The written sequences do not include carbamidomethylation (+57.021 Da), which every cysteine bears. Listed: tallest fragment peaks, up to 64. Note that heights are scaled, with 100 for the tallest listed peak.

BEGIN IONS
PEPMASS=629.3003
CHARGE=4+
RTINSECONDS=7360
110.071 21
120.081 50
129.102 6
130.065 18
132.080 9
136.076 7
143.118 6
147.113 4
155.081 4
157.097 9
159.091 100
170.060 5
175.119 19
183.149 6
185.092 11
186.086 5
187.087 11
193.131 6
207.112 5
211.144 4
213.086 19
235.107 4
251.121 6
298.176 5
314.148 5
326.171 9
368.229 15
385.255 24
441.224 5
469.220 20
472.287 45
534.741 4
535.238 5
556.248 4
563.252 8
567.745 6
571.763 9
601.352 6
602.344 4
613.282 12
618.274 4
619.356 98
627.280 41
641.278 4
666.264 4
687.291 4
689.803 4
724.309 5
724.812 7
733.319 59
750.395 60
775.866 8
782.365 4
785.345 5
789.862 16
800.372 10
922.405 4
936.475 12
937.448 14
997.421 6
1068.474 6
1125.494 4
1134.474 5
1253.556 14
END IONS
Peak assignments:
110.071: imm. H
120.081: imm. F
157.097: a2
159.091: imm. W
175.119: y1
183.149: int PI-CO
185.092: b2
186.086: int GQ
193.131: y3^2+
207.112: int FS-CO
211.144: int PI
213.086: int PD
235.107: int FS
298.176: int SPI
314.148: b3-H2O
326.171: int PDL
368.229: y3-NH3
385.255: y3
441.224: a4
469.220: b4
472.287: y4
534.741: b9^2+
535.238: b9^2+ M+1
556.248: b5
563.252: b10^2+
618.274: b11-H2O^2+
619.356: y5
627.280: b11^2+
687.291: b6
724.309: b13-H2O^2+
724.812: b13-NH3^2+
733.319: b13^2+
750.395: y6
782.365: b7-H2O
789.862: b14^2+
800.372: b7
936.475: y7
1068.474: b9
1125.494: b10
1253.556: b11
ID: SPFHSMLHMGQPDLWMFSPIR - 99%
PTMs: none; Molecular formula: C115H168N30O28S3; Theoretical neutral mass: 2513.1806 Da; Precursor error: -3.4 ppm; Cleavages seen: 15 of 20; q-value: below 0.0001; From protein: Putative phospholipase B-like 2 (Plbd2, Q3TCN2); Location: 570-590; Observed mass: 2513.172 Da

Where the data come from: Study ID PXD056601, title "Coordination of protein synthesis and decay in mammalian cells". Sample origin: Mus musculus. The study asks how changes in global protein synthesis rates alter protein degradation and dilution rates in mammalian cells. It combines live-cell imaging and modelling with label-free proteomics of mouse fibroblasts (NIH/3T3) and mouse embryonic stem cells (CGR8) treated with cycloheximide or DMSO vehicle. Digested with trypsin. Spectra were acquired by HCD fragmentation; the instrument was Orbitrap Exploris 480.